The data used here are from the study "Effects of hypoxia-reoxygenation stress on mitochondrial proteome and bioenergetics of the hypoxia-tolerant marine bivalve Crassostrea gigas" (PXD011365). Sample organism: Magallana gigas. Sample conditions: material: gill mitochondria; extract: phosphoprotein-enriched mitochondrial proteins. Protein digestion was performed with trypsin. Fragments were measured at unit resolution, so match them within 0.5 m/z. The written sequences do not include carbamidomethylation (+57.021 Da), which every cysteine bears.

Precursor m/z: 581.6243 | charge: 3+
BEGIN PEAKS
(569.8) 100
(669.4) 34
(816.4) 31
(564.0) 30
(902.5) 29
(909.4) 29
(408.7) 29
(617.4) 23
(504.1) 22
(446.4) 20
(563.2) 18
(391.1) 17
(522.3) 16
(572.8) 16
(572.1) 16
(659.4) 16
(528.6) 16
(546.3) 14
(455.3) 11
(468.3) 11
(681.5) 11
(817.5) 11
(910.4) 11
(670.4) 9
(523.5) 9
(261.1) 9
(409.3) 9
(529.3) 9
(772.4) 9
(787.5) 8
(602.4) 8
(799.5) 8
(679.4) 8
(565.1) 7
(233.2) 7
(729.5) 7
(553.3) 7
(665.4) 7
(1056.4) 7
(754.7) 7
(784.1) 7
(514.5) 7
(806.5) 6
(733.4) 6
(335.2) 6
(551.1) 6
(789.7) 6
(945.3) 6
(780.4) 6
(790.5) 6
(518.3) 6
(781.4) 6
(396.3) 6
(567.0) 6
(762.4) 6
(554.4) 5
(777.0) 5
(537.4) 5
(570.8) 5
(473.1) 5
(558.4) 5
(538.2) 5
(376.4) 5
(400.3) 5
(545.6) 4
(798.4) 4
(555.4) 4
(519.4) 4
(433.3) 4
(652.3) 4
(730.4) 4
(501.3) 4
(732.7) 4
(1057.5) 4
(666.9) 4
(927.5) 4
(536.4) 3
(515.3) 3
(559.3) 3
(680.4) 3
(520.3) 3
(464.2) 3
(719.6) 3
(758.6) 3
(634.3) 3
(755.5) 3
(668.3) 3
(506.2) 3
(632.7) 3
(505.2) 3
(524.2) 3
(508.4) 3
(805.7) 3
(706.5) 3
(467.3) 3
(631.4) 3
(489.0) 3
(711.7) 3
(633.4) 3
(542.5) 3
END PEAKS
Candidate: EGVKPWTEFFNFNK
Probability: 99%
Modifications: none | Monoisotopic mass: 1741.8464 Da | Precursor mass error: +2.7 ppm | Explained intensity: 22% | Bond coverage: 4 of 13 | Observed mass: 1741.851 Da | Order not fixed by the main ion series: E1-E8, N11-F12, N13-K14
Fragment assignments: 669.4 y(5), 816.4 y(6), 909.4 b(8)-H2O, 408.7 y(6)^2, 522.3 y(4), 659.4 b(11)-H2O^2, 455.3 b(8)-H2O^2, 817.5 y(6) iso1, 910.4 b(8)-H2O iso1, 670.4 y(5) iso1, 261.1 y(2)